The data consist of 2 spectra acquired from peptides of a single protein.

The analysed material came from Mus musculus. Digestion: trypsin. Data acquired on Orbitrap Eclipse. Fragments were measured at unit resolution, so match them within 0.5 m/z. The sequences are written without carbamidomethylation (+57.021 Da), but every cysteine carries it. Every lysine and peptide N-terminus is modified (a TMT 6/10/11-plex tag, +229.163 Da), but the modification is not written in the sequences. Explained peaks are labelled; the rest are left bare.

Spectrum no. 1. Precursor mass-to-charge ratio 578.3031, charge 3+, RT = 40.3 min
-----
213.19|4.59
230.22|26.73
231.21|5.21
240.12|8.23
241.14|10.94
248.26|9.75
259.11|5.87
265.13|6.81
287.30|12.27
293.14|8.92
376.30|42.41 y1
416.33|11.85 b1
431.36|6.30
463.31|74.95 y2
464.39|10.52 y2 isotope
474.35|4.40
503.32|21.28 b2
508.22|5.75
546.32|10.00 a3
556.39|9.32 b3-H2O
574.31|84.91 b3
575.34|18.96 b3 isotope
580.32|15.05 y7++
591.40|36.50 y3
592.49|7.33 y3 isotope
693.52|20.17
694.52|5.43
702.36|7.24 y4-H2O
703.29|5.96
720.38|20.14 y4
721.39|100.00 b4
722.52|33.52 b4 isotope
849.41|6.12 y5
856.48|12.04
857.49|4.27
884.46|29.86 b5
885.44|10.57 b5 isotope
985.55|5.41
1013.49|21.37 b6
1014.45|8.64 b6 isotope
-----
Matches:
* WSAFYEEQSK (secure)

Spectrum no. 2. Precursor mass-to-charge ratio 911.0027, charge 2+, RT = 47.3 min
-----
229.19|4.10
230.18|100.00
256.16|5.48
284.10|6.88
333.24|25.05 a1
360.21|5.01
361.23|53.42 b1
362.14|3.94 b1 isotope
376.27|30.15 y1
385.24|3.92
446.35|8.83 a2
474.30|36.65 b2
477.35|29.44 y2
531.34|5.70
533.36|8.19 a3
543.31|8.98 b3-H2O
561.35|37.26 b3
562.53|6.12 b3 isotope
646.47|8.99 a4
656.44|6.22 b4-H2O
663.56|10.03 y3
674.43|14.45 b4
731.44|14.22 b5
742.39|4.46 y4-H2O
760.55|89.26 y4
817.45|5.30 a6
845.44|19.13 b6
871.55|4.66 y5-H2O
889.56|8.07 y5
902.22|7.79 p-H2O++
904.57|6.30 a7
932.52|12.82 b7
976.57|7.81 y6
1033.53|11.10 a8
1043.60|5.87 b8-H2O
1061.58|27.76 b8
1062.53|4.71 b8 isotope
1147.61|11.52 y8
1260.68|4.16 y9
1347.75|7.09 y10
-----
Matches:
* MLSLGNSEPWTK (secure)

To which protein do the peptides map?
Angiotensin-converting enzyme 2 (Ace2, Q8R0I0).

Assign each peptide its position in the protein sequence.
WSAFYEEQSK (69-78), MLSLGNSEPWTK (557-568).

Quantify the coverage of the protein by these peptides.
covered=22; length=805 residues; coverage=3%